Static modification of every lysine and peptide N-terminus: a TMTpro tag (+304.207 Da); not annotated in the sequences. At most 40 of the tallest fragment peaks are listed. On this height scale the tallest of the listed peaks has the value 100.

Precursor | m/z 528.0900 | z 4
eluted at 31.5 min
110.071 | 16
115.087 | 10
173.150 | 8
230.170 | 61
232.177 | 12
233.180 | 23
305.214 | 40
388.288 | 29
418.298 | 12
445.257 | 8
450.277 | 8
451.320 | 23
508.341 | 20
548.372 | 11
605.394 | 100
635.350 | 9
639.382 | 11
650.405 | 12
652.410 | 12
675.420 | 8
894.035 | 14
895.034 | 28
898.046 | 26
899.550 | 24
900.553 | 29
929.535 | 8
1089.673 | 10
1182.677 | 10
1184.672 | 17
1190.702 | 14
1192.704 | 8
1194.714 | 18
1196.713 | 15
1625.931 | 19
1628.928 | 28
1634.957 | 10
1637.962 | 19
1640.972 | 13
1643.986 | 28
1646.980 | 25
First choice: GKFMKPGK (good)
PTMs: only the fixed ones
Molecular formula: C73[13C]28H169N15[15N]8O21S
Calculated monoisotopic mass: 2108.3286 Da
Precursor mass error: +1.1 ppm
Bonds covered: 3 of 7
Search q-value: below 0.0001
Protein: Large ribosomal subunit protein eL27 (RPL27, P61353)
Organism: Homo sapiens
Measured neutral mass: 2108.331 Da
Order not shown by the fragments: G1-K5
Peaks accounted for: 451.320 -> y1; 508.341 -> y2; 605.394 -> y3; 305.214 -> cleaved tag

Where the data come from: Species sampled: Homo sapiens. Proteolysis: trypsin. Data were collected with HCD fragmentation on Orbitrap Exploris 480.